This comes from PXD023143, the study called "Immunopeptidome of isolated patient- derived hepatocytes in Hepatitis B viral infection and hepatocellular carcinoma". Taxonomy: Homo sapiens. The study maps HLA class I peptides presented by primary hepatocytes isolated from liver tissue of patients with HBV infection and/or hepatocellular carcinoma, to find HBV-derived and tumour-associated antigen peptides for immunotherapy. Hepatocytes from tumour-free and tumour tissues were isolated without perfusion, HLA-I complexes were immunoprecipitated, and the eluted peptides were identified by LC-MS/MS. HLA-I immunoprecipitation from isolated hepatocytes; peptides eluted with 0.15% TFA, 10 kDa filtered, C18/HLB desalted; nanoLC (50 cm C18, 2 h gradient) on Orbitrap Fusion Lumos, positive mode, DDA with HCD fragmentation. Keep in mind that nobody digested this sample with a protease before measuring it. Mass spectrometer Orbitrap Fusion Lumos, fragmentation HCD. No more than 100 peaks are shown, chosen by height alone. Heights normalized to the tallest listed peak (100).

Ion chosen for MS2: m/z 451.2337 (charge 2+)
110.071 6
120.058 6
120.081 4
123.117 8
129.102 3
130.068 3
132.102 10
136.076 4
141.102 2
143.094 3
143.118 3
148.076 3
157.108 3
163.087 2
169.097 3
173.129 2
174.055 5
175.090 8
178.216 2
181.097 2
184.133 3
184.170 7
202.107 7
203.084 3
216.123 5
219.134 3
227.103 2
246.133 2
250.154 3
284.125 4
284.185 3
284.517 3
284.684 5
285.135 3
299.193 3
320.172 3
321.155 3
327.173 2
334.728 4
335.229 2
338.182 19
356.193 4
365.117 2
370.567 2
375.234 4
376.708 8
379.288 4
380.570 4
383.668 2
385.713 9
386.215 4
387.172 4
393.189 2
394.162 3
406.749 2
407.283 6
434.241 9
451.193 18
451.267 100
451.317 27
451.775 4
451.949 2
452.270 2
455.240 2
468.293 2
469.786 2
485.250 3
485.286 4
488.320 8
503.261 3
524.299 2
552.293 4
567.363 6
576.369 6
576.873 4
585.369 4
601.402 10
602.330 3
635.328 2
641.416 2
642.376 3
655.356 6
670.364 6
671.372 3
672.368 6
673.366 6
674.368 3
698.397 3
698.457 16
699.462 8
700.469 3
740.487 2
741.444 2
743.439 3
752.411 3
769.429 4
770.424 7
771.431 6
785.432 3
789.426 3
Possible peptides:
#1 MPAVFHTV (0.99)
Modifications: none
Chemical formula: C42H64N10O10S
Mass error: +0.1 ppm
Cleavages seen: 6 of 7
Protein: RB1-inducible coiled-coil protein 1 (RB1CC1, Q8TDY2)
Organism: Homo sapiens
Neutral mass: 900.453 Da
What each peak is: [(219.134, "y2"), (356.193, "y3"), (503.261, "y4"), (602.330, "y5"), (673.366, "y6"), (770.424, "y7"), (385.713, "y7 2+"), (338.182, "y3-H2O"), (485.250, "y4-H2O"), (655.356, "y6-H2O"), (752.411, "y7-H2O"), (376.708, "y7-H2O 2+"), (455.240, "internal AVFH"), (552.293, "internal PAVFH"), (110.071, "immonium H"), (120.081, "immonium F"), (386.215, "y7 2+ isotope"), (674.368, "y6 isotope"), (771.431, "y7 isotope")]